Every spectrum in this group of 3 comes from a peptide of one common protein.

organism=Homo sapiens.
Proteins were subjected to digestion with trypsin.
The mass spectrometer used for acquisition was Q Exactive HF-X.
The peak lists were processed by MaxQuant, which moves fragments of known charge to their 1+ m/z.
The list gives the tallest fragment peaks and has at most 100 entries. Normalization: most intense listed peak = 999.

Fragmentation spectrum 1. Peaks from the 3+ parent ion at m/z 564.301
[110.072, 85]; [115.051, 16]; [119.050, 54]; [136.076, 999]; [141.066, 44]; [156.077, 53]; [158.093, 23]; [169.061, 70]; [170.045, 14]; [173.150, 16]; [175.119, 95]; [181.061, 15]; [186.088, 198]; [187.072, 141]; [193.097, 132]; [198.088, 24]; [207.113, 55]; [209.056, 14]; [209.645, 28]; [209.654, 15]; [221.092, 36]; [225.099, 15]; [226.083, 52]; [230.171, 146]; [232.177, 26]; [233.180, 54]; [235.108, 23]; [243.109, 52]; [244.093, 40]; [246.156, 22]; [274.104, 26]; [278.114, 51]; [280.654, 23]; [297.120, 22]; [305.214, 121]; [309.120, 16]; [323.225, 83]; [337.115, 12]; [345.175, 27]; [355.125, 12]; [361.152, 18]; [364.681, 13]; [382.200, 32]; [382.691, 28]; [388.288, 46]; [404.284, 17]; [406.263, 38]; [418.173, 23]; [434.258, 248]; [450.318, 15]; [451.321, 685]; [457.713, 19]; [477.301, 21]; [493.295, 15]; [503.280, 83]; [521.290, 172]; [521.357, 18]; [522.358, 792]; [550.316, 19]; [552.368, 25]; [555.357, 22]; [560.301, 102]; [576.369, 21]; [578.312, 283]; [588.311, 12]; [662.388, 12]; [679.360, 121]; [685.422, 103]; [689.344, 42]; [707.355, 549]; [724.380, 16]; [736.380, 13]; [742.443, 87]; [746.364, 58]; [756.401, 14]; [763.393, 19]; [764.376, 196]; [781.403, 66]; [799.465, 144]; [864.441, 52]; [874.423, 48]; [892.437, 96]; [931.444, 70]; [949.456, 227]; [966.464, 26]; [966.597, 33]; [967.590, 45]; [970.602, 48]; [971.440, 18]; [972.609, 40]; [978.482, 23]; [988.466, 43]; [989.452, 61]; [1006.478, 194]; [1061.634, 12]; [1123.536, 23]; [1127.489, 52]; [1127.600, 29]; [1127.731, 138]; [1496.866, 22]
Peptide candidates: {"(+304.21)-ESGEGQGGYAK(+304.21)": 0.99}
Annotated peaks: {"internal-GG": 115.051, "Y immonium": 136.076, "internal-GQ-CO": 158.093, "internal-GE-H2O": 169.061, "internal-GQ": 186.088, "internal-GE": 187.072, "internal-GY-CO": 193.097, "internal-YA-CO": 207.113, "internal-GY": 221.092, "internal-GEG-H2O": 226.083, "internal-YA": 235.108, "internal-GQG": 243.109, "internal-GEG": 244.093, "internal-SGE": 274.104, "internal-GGY": 278.114, "cleaved tag": 305.214, "a1": 406.263, "b1": 434.258, "y1": 451.321, "a2": 493.295, "b2-H2O": 503.280, "b2": 521.290, "y2": 522.358, "a3": 550.316, "b3-H2O": 560.301, "b3": 578.312, "a4": 679.360, "y3": 685.422, "b4-H2O": 689.344, "b4": 707.355, "a5": 736.380, "y4": 742.443, "b5-H2O": 746.364, "b5": 764.376, "y5": 799.465, "a6": 864.441, "b6-H2O": 874.423, "b6": 892.437, "b7-H2O": 931.444, "b7": 949.456, "a8": 978.482, "b8-H2O": 988.466, "b8-NH3": 989.452, "b8": 1006.478}

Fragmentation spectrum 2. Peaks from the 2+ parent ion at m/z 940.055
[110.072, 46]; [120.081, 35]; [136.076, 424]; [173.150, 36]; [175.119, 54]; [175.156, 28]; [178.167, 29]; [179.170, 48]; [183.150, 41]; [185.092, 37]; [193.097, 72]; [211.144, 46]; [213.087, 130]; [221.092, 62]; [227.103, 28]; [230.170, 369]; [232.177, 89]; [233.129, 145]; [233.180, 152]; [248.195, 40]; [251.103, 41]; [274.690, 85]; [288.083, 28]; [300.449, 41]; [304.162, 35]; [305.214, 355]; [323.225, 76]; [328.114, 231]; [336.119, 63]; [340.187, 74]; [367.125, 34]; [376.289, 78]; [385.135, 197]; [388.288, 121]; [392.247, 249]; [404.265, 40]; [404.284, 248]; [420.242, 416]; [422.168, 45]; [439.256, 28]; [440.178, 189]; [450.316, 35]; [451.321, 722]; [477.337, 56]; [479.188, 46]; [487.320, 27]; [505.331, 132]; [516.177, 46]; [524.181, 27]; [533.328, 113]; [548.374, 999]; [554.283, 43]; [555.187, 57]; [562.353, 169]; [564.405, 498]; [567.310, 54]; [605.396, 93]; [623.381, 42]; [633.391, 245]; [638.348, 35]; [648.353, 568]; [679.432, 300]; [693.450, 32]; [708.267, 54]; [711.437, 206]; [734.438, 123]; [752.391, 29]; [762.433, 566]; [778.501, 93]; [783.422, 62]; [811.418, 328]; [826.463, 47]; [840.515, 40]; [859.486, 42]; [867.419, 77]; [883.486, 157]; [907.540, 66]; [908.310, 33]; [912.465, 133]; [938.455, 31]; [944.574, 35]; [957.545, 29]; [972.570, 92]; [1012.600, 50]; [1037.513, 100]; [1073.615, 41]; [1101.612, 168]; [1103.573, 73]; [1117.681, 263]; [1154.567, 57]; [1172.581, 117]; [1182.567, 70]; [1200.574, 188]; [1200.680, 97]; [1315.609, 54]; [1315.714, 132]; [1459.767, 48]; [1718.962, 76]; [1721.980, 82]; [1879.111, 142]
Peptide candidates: {"(+304.21)-SLGAEPLEVDLK(+304.21)": 0.99}
Annotated peaks: {"cleaved tag": 305.214, "internal-EPL": 340.187, "b1": 392.247, "internal-PLEV": 439.256, "y1": 451.321, "a2": 477.337, "b2-H2O": 487.320, "b2": 505.331, "internal-PLEVD": 554.283, "b3": 562.353, "y2": 564.405, "a4": 605.396, "b4": 633.391, "y3": 679.432, "a5": 734.438, "b5": 762.433, "y4": 778.501, "b6": 859.486, "y5": 907.540, "a7": 944.574, "b7": 972.570, "a8": 1073.615, "b8": 1101.612, "y7": 1117.681, "b9": 1200.680, "b10": 1315.714, "precursor": 1879.111}

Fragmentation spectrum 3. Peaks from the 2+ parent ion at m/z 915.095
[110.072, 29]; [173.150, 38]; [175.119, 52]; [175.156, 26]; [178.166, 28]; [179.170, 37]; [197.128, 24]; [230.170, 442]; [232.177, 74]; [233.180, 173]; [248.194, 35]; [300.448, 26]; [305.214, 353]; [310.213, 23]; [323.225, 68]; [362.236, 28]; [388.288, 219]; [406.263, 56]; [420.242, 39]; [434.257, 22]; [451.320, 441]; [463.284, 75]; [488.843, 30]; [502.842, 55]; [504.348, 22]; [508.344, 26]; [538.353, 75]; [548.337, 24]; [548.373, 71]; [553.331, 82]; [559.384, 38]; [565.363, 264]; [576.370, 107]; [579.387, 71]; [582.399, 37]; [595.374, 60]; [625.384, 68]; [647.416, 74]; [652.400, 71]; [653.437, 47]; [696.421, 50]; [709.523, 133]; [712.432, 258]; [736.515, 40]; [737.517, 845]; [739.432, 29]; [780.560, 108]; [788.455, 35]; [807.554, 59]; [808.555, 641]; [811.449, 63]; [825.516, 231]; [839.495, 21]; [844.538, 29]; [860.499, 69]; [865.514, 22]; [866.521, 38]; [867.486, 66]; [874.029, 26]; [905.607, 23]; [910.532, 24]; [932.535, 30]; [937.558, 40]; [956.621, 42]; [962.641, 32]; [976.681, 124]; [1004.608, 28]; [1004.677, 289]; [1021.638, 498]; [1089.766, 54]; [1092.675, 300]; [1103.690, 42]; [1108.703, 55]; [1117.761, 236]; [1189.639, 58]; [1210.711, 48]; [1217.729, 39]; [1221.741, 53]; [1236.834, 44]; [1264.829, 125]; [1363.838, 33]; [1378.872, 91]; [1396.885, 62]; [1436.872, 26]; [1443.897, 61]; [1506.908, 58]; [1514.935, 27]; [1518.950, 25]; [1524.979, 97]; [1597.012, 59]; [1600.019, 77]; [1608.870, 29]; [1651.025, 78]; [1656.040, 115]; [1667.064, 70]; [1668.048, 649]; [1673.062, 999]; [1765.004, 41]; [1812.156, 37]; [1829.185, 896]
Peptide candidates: {"(+304.21)-K(+304.21)APVLFNK(+304.21)": 0.99}
Annotated peaks: {"cleaved tag": 305.214, "internal-PVL": 310.213, "y1": 451.320, "b4 2+": 502.842, "y2-NH3": 548.337, "b5 2+": 559.384, "y2": 565.363, "a1": 709.523, "y3": 712.432, "b1": 737.517, "a2": 780.560, "b2": 808.555, "y4": 825.516, "b3": 905.607, "a4": 976.681, "y6-NH3": 1004.608, "b4": 1004.677, "y6": 1021.638, "a5": 1089.766, "y7": 1092.675, "b5": 1117.761, "a6": 1236.834, "b6": 1264.829, "b7": 1378.872, "precursor": 1829.185}

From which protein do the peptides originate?
NAD(P) transhydrogenase, mitochondrial (NNT, Q13423).

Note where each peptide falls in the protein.
SLGAEPLEVDLK (268-279), ESGEGQGGYAK (280-290), KAPVLFNK (324-331).

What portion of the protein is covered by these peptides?
Sequence coverage: 31/1086 residues, 3%.